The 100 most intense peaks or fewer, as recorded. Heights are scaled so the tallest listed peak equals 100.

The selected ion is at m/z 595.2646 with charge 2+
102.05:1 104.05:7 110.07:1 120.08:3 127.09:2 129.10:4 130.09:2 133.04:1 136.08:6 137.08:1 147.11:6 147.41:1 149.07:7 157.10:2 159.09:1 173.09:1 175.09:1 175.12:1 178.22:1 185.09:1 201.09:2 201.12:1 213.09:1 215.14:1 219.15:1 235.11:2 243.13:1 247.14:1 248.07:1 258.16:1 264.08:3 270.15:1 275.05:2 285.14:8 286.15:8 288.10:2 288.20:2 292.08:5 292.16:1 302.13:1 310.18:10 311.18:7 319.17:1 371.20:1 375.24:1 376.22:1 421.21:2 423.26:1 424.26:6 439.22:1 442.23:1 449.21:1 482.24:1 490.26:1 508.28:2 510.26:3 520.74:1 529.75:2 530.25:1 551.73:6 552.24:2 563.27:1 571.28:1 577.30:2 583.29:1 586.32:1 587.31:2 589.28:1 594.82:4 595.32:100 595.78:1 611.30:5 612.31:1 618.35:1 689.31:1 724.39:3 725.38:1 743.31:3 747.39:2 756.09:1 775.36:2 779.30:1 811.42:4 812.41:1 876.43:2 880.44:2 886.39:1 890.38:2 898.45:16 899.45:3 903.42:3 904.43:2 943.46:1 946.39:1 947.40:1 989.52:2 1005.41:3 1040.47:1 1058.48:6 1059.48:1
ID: MC[Carbamidomethyl]SSLTAEYK
Confidence: very high
Calculated mass: 1188.5155 Da
Explained intensity: 32%
Measured neutral mass: 1188.515 Da
Peaks accounted for:
y8: 898.45
y2: 310.18
immonium M: 104.05
immonium Y: 136.08
y9: 1058.48
y1: 147.11
b2: 292.08
y5: 611.30
y1-H2O: 129.10
y7: 811.42
y6: 724.39
y8 13C: 899.45
a2: 264.08
y4: 510.26
y1-NH3: 130.09
y9²⁺: 529.75
internal-AE: 201.09
y8-H2O: 880.44
y3-H2O: 421.21
immonium C(cam): 133.04
y3: 439.22
y9 13C: 1059.48
immonium Y 13C: 137.08
internal-TA: 173.09
internal-TAE: 302.13
internal-LT: 215.14
internal-C[Carbamidomethyl]S: 248.07
internal-SL: 201.12
y7 13C: 812.41
y9-H2O²⁺: 520.74
y2-H2O: 292.16
y9²⁺ 13C: 530.25
y5 13C: 612.31
immonium E: 102.05
y9-H2O: 1040.47

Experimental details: Sample conditions: run type: standard; material: synthetic tryptic peptide pool. Instrument: Orbitrap Fusion ETD, HCD. No biological sample was used; the peptides were synthesised.